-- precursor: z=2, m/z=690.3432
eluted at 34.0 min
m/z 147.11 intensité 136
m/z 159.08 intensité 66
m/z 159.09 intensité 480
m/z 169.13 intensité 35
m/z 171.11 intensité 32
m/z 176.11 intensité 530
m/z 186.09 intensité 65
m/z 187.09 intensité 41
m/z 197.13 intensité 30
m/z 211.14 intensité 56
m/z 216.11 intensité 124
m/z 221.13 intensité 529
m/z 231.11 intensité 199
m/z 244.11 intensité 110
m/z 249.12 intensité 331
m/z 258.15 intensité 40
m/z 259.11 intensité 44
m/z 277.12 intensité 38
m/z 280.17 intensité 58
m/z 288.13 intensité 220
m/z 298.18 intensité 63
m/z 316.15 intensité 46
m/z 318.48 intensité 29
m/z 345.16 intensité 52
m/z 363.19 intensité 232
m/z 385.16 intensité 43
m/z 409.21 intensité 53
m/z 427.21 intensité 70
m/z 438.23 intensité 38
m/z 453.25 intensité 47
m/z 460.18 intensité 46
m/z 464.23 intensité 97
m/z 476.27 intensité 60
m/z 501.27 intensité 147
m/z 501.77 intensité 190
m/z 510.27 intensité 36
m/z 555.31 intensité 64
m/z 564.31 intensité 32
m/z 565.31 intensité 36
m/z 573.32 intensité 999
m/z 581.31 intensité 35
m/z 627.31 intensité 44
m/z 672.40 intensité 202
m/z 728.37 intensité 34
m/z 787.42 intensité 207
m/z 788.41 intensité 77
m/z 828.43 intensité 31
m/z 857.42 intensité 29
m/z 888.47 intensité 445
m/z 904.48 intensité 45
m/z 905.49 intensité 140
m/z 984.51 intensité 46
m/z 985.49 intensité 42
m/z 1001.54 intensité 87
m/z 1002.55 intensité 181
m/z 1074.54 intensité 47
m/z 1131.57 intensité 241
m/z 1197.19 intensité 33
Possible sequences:
* FTGWTDVPLSEK: near certain
Modified residues: none | Calculated mass: 1378.6769 Da | Precursor mass error: -3.6 ppm | Bond coverage: 8 of 11 | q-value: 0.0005 | Observed mass: 1378.672 Da | Order not shown by the fragments: F1-T2, D6-V7, S10-E11
Ions assigned:
147.11  y1
159.08  internal-TG
159.09  imm. W
169.13  internal-VP-CO
197.13  internal-VP
211.14  internal-PL
216.11  internal-GW-CO
221.13  a2
231.11  b2-H2O
244.11  internal-GW
249.12  b2
258.15  y2-H2O
280.17  internal-PLS-H2O
288.13  b3-H2O
298.18  internal-PLS
316.15  internal-TDV
345.16  internal-TGW
363.19  y3
427.21  internal-PLSE
460.18  internal-GWTD
476.27  y4
555.31  y5-H2O
573.32  y5
787.42  y7
888.47  y8
1074.54  y9
1131.57  y10

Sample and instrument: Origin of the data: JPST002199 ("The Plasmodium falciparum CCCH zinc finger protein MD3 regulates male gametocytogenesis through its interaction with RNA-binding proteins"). The study asks how the CCCH zinc finger protein MD3 controls male gametocyte development in Plasmodium falciparum. Proximity labelling (BioID) of MD3 in gametocytes, followed by mass spectrometry of the biotinylated proteins, was used to map its interaction network. Sample conditions: organism: Plasmodium falciparum. Protease: trypsin. Fragmentation was carried out by HCD.